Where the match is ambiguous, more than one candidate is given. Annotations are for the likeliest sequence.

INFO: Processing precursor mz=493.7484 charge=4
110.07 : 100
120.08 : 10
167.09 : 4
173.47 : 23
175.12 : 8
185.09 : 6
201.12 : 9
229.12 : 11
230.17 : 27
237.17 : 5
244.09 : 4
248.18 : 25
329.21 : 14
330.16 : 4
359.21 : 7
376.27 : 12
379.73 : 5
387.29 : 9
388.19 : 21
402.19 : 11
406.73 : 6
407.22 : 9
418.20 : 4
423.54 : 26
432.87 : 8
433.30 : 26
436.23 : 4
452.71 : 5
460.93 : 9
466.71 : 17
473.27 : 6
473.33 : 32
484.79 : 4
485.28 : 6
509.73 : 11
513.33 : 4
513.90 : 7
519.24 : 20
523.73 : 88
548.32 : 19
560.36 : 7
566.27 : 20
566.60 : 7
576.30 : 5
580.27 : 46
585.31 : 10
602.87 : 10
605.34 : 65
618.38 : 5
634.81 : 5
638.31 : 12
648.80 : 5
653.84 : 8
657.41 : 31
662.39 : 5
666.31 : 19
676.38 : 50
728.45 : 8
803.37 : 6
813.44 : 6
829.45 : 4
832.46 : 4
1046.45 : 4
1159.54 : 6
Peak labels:
mz,ion
376.27,y1
548.32,y2
605.34,y3
676.38,y4
813.44,y5
407.22,y5(2+)
585.31,y8(2+)
653.84,y9(2+)
436.23,y9(3+)
359.21,b1
519.24,b2
666.31,b3
803.37,b4
402.19,b4(2+)
466.71,b5(2+)
1046.45,b6
523.73,b6(2+)
1159.54,b7
580.27,b7(2+)
648.80,b8(2+)
432.87,b8(3+)
576.30,y8-H2O(2+)
638.31,a3
244.09,int. EN
110.07,immonium H
120.08,immonium F
230.17,tag ion
Proposed peptides:
1) [TMT6plex]-EC[Carbamidomethyl]FHENLHAGD[Carbamidomethyl]K[TMT6plex] 0.90
Elemental formula: C79[13C]8H132N22[15N]2O26S | Error: -1.5 ppm | Bonds covered: 11 of 11 | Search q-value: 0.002 | Source protein: GOLD domain-containing protein (CTHT_0058050, G0SCQ4) | Measured neutral mass: 1970.964 Da

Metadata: This one is from Thermochaetoides thermophila. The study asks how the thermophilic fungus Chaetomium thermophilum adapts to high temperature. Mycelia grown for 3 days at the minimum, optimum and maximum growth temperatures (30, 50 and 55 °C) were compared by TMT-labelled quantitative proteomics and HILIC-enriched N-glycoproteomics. Protein digestion was performed with trypsin. How were the spectra acquired? On Q Exactive Plus, using HCD.